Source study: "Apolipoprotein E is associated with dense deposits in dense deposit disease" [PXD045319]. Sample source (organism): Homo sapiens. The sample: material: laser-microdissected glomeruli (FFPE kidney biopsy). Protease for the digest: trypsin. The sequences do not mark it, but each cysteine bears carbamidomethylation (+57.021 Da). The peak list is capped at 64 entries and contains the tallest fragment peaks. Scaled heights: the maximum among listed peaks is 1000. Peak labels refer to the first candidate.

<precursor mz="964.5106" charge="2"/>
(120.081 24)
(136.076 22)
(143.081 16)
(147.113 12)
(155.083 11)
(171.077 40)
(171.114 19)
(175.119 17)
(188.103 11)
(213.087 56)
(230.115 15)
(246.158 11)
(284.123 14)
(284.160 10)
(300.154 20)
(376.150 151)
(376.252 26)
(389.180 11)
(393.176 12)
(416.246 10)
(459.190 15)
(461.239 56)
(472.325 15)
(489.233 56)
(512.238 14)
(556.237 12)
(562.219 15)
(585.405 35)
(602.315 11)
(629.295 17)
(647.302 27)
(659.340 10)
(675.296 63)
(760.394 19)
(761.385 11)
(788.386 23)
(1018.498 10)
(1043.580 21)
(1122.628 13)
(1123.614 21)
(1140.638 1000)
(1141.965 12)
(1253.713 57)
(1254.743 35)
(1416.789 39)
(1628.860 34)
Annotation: immonium Y (136.076), b2 (171.114), y1 (175.119), internal-PD (213.087), y2 (246.158), internal-GEP (284.123), b3 (300.154), internal-PDY (376.150), internal-YIPS (461.239), y4 (472.325), internal-PDYI (489.233), b5 (512.238), internal-PSQQD (556.237), y5 (585.405), a6 (647.302), b6 (675.296), b7 (788.386), y9 (1043.580), y10-18 (1122.628), y10-17 (1123.614), y10 (1140.638), y11 (1253.713), y12 (1416.789), y14 (1628.860)
Sequence: LGEPDYIPSQQDILLAR [near certain, 99%]
Monoisotopic mass: 1927.0051 Da
Error: +0.8 ppm
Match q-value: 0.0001
Protein: Guanine nucleotide-binding protein subunit alpha-13 (GNA13, Q14344)
Species: Homo sapiens
Measured neutral mass: 1927.007 Da